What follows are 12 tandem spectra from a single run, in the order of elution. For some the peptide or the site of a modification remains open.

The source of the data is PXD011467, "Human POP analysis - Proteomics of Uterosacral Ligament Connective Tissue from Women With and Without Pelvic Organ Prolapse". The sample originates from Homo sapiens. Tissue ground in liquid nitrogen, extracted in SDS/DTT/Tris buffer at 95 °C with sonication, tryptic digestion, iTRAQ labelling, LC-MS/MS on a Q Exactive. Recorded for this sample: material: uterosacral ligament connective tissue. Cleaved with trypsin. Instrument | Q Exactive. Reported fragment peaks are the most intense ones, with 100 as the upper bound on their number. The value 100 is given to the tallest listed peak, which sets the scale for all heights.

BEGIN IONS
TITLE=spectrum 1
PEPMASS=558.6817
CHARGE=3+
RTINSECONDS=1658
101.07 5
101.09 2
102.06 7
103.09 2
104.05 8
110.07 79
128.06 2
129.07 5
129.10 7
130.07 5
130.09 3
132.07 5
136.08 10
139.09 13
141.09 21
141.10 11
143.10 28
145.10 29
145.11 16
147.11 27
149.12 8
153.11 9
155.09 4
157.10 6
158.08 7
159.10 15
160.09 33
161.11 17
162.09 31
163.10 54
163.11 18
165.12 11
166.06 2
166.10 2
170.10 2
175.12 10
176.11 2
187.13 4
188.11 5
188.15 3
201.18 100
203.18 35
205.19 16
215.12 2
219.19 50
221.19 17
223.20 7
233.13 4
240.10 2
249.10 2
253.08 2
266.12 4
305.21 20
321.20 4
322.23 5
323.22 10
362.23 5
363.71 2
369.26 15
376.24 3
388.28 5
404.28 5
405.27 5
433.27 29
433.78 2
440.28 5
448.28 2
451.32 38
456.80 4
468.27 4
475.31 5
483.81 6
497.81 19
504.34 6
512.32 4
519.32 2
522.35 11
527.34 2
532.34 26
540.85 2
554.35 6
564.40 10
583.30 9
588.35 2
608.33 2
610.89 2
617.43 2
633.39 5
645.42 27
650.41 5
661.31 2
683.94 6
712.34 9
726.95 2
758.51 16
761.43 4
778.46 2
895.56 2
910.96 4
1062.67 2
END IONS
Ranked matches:
#1 [+304.2054]-QVLLHQQAK[+304.2054] picked at isotope +1 (secure)
Labelled peaks:
451.32	y1
522.35	y2
650.41	y3
778.46	y4
433.27	b1
532.34	b2
645.42	b3
758.51	b4
895.56	b5
448.28	b5(2+)
512.32	b6(2+)
633.39	y3-NH3
761.43	y4-NH3
405.27	a1
504.34	a2
617.43	a3
101.07	Q immonium
110.07	H immonium
305.21	tag ion

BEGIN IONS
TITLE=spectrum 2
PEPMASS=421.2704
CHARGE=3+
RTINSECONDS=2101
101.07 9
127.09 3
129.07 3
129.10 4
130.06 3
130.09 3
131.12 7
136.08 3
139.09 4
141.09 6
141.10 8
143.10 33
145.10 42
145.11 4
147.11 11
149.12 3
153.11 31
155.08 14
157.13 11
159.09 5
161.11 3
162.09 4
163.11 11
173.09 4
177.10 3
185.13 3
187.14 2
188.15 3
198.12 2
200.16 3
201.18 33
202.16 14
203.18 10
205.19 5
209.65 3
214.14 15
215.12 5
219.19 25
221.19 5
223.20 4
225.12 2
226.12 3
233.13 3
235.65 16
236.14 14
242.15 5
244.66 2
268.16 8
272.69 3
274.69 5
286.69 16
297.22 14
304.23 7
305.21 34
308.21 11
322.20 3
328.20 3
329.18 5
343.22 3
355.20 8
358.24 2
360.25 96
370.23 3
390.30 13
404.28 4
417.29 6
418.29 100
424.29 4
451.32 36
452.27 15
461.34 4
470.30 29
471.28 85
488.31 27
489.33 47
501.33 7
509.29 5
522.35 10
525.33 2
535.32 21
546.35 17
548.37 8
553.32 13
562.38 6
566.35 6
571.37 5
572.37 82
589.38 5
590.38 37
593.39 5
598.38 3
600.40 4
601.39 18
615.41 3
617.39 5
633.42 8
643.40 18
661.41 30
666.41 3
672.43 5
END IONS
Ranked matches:
#1 [+304.2054]-LATAPLGRR picked at isotope +3 (uncertain)
#2 [+304.2054]-LAPGPAK[+304.2054] (outside chance)
Labelled peaks for the leading candidate:
501.33	y4
598.38	y5
418.29	b1
489.33	b2
590.38	b3
661.41	b4
572.37	b3-H2O
643.40	b4-H2O
390.30	a1
461.34	a2
562.38	a3
633.42	a4
268.16	PLG internal
305.21	tag ion

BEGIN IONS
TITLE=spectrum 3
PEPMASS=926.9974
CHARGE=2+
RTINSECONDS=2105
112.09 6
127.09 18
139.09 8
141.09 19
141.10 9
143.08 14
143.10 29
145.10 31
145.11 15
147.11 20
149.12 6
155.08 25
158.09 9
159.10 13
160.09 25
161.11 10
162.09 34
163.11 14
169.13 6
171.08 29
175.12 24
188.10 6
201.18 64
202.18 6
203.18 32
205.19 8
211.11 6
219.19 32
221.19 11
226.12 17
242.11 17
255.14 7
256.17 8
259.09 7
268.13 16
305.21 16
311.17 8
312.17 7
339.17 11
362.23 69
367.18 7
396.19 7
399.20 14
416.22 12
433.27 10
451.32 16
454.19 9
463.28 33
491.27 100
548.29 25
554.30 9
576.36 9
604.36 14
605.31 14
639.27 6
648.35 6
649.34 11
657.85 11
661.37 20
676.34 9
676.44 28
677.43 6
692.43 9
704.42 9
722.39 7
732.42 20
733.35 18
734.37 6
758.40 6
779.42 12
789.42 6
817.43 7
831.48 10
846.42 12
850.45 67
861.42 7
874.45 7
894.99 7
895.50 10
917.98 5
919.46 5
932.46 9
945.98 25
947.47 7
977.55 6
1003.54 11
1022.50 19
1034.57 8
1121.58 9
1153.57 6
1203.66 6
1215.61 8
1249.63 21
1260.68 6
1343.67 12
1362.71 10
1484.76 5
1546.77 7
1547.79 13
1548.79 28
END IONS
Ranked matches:
#1 [+304.2054]-GEIGAVGN[+0.9840]AGPAGPAGPR (secure)
Labelled peaks:
175.12	y1
554.30	y6
722.39	y8
779.42	y9
850.45	y10
1022.50	y12
1121.58	y13
1249.63	y15
1362.71	y16
362.23	b1
491.27	b2
604.36	b3
661.37	b4
732.42	b5
831.48	b6
1003.54	b8
158.09	y1-NH3
255.14	y2-NH3
312.17	y3-NH3
463.28	a2
576.36	a3
704.42	a5
917.98	prec-H2O(2+)
226.12	AGP internal
112.09	R-NH3 immonium
305.21	tag ion

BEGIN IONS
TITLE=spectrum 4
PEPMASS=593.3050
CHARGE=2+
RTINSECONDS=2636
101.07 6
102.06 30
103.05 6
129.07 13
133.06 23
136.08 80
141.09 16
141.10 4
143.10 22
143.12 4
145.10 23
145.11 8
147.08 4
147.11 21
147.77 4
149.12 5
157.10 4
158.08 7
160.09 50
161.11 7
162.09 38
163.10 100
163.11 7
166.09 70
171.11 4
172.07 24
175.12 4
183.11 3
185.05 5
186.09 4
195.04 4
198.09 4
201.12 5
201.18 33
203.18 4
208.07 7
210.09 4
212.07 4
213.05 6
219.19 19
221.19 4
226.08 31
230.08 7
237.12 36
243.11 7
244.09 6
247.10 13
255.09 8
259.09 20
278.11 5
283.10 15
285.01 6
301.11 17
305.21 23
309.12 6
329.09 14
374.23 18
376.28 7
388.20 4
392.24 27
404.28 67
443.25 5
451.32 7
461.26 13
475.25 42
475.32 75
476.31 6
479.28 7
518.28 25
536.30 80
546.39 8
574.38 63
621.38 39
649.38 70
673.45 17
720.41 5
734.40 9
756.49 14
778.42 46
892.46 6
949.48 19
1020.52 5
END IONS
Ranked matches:
#1 [+304.2054]-SSGIENGAF (secure)
Labelled peaks:
166.09	y1
237.12	y2
392.24	b1
479.28	b2
536.30	b3
649.38	b4
778.42	b5
892.46	b6
949.48	b7
1020.52	b8
461.26	b2-H2O
518.28	b3-H2O
621.38	a4
243.11	NGA internal
283.10	ENG-H2O internal
301.11	ENG internal
102.06	E immonium
305.21	tag ion

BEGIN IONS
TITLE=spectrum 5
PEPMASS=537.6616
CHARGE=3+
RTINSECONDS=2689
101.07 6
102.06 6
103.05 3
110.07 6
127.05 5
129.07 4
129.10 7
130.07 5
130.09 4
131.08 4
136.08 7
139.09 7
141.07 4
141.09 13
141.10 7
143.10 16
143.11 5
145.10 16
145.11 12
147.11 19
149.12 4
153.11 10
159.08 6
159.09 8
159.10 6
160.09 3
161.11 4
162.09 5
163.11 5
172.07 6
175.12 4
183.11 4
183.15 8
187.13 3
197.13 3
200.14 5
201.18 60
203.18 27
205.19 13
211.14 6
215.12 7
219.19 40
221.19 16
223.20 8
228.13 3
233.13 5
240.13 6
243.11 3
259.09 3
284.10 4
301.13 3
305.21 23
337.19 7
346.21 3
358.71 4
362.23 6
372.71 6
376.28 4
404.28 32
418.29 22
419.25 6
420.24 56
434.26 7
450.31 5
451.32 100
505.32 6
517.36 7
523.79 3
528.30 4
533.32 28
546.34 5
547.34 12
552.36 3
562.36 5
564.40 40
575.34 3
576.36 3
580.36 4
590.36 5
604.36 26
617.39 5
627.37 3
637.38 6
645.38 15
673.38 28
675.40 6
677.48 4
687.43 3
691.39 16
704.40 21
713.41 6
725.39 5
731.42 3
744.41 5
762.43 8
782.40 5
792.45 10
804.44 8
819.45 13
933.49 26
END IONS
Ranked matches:
#1 [+304.2054]-DLASAGNLLK[+304.2054] picked at isotope +1 (secure)
Labelled peaks:
451.32	y1
564.40	y2
677.48	y3
420.24	b1
533.32	b2
604.36	b3
691.39	b4
762.43	b5
819.45	b6
933.49	b7
673.38	b4-H2O
744.41	b5-H2O
505.32	a2
576.36	a3
243.11	AGN internal
305.21	tag ion

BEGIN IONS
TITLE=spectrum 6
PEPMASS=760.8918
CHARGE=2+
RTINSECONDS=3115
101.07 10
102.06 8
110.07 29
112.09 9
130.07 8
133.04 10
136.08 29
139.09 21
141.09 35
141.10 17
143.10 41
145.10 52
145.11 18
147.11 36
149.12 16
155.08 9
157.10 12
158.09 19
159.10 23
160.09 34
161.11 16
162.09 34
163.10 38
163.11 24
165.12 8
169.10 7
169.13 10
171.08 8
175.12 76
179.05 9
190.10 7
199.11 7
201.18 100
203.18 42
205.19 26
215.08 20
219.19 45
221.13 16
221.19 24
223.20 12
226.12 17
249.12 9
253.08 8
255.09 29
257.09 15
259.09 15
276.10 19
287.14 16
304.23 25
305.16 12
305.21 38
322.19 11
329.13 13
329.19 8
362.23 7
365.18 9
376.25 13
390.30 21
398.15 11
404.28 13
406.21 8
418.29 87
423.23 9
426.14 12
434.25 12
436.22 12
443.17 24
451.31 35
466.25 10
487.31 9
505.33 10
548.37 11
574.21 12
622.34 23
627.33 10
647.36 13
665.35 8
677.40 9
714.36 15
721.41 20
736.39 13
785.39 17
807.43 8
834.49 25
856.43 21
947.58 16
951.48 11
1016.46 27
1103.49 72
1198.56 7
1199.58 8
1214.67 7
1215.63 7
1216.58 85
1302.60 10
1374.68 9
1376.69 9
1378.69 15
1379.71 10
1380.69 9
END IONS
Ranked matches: unknown

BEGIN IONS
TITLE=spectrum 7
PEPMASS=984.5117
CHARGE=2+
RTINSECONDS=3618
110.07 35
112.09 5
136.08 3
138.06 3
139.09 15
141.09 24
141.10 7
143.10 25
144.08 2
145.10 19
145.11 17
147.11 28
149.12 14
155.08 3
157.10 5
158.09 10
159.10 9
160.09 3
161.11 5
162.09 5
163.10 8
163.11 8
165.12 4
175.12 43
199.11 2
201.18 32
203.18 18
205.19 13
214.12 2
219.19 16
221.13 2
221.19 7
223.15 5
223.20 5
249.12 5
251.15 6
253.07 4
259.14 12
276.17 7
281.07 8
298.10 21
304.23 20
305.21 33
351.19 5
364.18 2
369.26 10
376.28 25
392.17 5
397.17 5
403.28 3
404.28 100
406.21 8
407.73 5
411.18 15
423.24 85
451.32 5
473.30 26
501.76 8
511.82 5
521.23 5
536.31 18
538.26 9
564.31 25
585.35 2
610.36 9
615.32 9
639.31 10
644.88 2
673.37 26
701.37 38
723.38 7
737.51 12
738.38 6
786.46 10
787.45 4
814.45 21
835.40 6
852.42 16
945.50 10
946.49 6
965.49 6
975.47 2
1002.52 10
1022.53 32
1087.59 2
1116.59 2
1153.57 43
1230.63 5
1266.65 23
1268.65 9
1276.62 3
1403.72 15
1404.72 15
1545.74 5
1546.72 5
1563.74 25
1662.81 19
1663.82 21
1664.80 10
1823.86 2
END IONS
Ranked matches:
#1 [+304.2054]-VC[+57.0215]HLMGINVTDFTR picked at isotope +1 (secure)
Labelled peaks:
175.12	y1
276.17	y2
423.24	y3
538.26	y4
639.31	y5
738.38	y6
852.42	y7
965.49	y8
1022.53	y9
1153.57	y10
1266.65	y11
1403.72	y12
1563.74	y13
404.28	b1
564.31	b2
701.37	b3
814.45	b4
945.50	b5
1002.52	b6
615.32	b8(2+)
158.09	y1-NH3
259.14	y2-NH3
406.21	y3-NH3
521.23	y4-NH3
835.40	y7-NH3
1545.74	y13-H2O
1546.72	y13-NH3
376.28	a1
536.31	a2
673.37	a3
786.46	a4
214.12	NV internal
221.13	FT-CO internal
223.15	HL-CO internal
249.12	FT internal
251.15	HL internal
298.10	C[+57.0215]H internal
411.18	C[+57.0215]HL internal
110.07	H immonium
112.09	R-NH3 immonium
1404.72	y12 13C

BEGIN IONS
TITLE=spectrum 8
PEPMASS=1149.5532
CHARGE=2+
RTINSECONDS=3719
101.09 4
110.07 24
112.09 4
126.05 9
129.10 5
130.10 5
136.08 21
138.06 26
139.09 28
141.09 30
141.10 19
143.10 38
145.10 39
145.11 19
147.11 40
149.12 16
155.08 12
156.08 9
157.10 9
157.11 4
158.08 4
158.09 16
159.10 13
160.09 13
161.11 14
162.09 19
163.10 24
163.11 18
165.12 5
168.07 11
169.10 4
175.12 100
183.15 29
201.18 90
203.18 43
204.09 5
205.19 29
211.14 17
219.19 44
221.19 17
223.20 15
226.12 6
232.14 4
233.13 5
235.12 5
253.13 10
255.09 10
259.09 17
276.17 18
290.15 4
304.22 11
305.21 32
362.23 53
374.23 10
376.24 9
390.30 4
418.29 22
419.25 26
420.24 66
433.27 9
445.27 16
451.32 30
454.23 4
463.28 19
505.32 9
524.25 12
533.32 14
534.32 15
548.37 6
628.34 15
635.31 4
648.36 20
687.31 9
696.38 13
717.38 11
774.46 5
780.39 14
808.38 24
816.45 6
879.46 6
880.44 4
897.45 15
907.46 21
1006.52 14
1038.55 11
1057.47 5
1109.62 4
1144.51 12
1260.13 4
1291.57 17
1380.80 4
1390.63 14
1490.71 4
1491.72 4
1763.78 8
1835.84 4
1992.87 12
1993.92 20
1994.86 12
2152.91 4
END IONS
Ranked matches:
#1 [+304.2054]-GTANC[+57.0215]VVFSC[+57.0215]PLYSFDR picked at isotope +1 (secure)
Labelled peaks:
175.12	y1
290.15	y2
524.25	y4
687.31	y5
897.45	y7
1057.47	y8
1144.51	y9
1291.57	y10
1390.63	y11
1763.78	y14
362.23	b1
463.28	b2
534.32	b3
648.36	b4
808.38	b5
907.46	b6
1006.52	b7
157.11	y1-H2O
158.09	y1-NH3
880.44	y7-NH3
445.27	b2-H2O
780.39	a5
112.09	R-NH3 immonium
136.08	Y immonium
305.21	tag ion

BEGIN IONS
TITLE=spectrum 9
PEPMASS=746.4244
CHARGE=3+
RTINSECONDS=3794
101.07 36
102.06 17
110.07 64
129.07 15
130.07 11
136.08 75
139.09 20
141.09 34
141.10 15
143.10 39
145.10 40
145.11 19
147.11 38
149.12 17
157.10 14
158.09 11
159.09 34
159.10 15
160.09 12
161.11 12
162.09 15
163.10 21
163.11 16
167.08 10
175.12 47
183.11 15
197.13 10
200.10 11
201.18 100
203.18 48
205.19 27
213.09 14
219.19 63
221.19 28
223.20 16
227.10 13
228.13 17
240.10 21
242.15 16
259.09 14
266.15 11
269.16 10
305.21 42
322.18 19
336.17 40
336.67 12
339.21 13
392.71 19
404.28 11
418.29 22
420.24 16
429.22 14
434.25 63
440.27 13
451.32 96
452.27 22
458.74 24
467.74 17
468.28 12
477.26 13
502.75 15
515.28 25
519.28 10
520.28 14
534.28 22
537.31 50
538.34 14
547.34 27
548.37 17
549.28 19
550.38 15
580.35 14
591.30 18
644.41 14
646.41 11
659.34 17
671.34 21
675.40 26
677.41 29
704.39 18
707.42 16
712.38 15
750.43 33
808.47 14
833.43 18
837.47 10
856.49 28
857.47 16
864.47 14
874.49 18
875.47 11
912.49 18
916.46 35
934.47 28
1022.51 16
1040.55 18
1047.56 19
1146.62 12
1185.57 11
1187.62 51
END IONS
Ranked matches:
#1 [+304.2054]-GDNLETLVLLNPSDK[+304.2054] picked at isotope +1 (secure)
Labelled peaks:
451.32	y1
750.43	y4
864.47	y5
591.30	b3
704.39	b4
833.43	b5
934.47	b6
1047.56	b7
1146.62	b8
916.46	b6-H2O
102.06	E immonium
305.21	tag ion

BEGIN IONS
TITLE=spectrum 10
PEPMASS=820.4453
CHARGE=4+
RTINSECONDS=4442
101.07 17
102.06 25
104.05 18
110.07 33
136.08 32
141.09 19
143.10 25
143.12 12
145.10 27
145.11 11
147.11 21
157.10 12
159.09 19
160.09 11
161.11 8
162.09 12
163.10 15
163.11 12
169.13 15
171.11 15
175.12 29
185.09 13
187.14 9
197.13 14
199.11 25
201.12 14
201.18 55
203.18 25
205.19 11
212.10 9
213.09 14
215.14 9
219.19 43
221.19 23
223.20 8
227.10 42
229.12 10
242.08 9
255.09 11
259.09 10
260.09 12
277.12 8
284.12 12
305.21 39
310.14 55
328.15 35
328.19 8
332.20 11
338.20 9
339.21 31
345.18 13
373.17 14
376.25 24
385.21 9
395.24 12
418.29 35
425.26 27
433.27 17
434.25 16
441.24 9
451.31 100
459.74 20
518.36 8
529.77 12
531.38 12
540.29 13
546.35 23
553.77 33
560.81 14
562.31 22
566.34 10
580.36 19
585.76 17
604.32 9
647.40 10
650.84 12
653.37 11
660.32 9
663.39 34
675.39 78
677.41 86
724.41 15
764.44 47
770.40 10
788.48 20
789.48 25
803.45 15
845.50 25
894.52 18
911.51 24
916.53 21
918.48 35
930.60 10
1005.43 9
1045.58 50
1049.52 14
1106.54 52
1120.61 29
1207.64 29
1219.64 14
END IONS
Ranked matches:
#1 [+304.2054]-AGLELGAEPETIVN[+0.9840]SGLISPEGLAIDHIR picked at isotope +2 (favoured)
#2 [+304.2054]-AGLELGAEPETIVNSGLISPEGLAIDHIR picked at isotope +3 (outside chance)
Labelled peaks for the leading candidate:
175.12	y1
425.26	y3
540.29	y4
653.37	y5
724.41	y6
894.52	y8
1120.61	y10
560.81	y10(2+)
1207.64	y11
604.32	y11(2+)
376.25	b1
433.27	b2
546.35	b3
675.39	b4
788.48	b5
845.50	b6
916.53	b7
1045.58	b8
518.36	a3
647.40	a4
242.08	N[+0.9840]SG-H2O internal
260.09	N[+0.9840]SG internal
284.12	PEG internal
310.14	PET-H2O internal
328.15	PET internal
328.19	IVN[+0.9840] internal
373.17	N[+0.9840]SGL internal
441.24	PETI internal
102.06	E immonium
110.07	H immonium
789.48	b5 13C

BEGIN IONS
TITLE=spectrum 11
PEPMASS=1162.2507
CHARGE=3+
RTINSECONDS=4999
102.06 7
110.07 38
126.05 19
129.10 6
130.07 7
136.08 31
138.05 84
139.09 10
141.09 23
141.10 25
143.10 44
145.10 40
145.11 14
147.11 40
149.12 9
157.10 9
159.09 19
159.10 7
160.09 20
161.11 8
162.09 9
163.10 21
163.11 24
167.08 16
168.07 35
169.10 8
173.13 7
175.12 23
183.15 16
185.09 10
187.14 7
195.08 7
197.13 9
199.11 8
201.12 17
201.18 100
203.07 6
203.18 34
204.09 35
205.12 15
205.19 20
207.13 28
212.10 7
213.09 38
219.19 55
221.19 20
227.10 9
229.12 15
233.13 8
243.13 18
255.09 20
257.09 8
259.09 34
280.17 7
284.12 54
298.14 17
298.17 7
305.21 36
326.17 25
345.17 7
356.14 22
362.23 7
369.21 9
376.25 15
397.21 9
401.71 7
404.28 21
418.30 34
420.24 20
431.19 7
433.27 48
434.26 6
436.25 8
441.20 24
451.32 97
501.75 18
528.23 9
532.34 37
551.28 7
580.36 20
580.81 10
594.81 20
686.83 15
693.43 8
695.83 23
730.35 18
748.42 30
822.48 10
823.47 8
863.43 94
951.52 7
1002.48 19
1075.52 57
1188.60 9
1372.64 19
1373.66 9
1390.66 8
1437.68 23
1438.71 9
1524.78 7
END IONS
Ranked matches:
#1 [+304.2054]-QVSEDPDIDSLLETLSPEEMEELEK[+304.2054] picked at isotope +1 (secure)
Labelled peaks:
451.32	y1
580.36	y2
693.43	y3
822.48	y4
951.52	y5
1437.68	y9
433.27	b1
532.34	b2
748.42	b4
863.43	b5
1075.52	b7
1188.60	b8
1390.66	b10
1372.64	b10-H2O
298.17	LSP internal
326.17	PDI internal
356.14	PEE internal
441.20	DPDI internal
528.23	PDIDS internal
102.06	E immonium
305.21	tag ion

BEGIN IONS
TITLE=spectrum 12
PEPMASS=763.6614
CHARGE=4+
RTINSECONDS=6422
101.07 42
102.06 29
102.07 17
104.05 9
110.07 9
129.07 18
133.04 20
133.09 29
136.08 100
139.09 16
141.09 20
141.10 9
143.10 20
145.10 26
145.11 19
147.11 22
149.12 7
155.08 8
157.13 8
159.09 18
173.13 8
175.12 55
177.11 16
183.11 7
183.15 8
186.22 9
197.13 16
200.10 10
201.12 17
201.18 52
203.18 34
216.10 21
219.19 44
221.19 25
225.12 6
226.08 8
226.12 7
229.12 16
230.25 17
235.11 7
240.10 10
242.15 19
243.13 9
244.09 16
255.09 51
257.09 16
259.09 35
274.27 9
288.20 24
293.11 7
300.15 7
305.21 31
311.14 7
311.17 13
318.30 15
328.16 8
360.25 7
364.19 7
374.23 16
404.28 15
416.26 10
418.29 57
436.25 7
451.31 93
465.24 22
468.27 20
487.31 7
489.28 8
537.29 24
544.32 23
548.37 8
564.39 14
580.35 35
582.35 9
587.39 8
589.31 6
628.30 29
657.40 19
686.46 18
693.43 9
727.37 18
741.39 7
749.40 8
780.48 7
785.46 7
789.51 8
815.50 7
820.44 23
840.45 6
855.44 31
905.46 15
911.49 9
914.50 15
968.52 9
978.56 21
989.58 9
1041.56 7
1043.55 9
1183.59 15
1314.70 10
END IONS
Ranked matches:
#1 [+304.2054]-YC[+57.0215]VQLSQIQAQISALEEQLQQIR picked at isotope +1 (secure)
Labelled peaks:
175.12	y1
288.20	y2
416.26	y3
544.32	y4
657.40	y5
785.46	y6
914.50	y7
1043.55	y8
1314.70	y11
468.27	b1
628.30	b2
727.37	b3
855.44	b4
968.52	b5
1183.59	b7
328.16	QAQ internal
101.07	Q immonium
102.06	E immonium
133.04	C(cam) immonium
136.08	Y immonium